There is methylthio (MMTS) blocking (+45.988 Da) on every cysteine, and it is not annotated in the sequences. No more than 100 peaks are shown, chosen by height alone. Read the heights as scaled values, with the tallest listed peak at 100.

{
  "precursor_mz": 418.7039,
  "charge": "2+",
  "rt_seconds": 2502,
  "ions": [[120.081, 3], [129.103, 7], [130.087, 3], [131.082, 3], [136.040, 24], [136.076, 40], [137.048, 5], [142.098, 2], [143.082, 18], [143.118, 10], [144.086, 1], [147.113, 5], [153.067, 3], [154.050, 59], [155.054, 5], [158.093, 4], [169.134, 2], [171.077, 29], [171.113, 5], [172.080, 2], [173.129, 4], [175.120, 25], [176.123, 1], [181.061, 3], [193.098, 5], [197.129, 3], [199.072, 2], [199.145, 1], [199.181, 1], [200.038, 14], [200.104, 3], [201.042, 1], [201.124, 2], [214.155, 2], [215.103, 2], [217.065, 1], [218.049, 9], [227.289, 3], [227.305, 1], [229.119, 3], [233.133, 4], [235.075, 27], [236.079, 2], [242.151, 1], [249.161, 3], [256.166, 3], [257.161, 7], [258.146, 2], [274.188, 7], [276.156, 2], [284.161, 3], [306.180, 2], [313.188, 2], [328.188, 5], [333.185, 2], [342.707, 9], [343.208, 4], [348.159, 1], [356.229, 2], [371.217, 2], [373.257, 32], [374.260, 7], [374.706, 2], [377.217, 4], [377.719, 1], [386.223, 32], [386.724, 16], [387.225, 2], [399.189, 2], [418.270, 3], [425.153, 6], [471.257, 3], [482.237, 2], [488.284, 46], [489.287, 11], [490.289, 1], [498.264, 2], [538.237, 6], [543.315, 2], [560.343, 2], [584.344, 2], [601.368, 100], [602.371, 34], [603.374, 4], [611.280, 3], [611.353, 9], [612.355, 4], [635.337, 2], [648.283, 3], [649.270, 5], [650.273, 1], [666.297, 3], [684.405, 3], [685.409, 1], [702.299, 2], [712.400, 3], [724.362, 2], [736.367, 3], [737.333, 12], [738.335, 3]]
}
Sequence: VAQLCEK [90%]
Calculated mass: 835.3932 Da; Matched intensity: 9%; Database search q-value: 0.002; Precursor neutral mass: 835.393 Da; Order taken from the database: none
Fragment assignments: 129.103 (y1-H2O), 130.087 (y1-NH3), 143.118 (a2), 147.113 (y1), 171.113 (b2), 258.146 (y2-H2O), 276.156 (y2), 425.153 (y3), 538.237 (y4), 648.283 (y5-H2O), 649.270 (y5-NH3), 650.273 (y5-NH3 isotope), 666.297 (y5), 737.333 (y6), 738.335 (y6 isotope)

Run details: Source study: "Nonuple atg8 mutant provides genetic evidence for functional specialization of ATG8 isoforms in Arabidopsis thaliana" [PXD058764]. Sample species: Arabidopsis thaliana. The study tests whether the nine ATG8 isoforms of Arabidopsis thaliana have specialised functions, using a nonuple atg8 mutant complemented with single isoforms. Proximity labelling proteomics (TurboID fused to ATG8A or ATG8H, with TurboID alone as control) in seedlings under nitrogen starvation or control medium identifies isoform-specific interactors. Seedlings in ½ MS or nitrogen-free ½ MS overnight, 50 µM biotin 1 h; streptavidin pull-down, on-bead trypsin digestion; nanoLC C18 120 min gradient, Orbitrap Exploris 480 DDA with FAIMS (CV −45/−60/−75 V). Recorded for this sample: strain: Col-0; material: seedlings, 7-day-old; extract: streptavidin pull-down of biotinylated proteins, on-bead trypsin digest. enzyme=trypsin. Spectra were recorded on Orbitrap Exploris 480 using HCD fragmentation.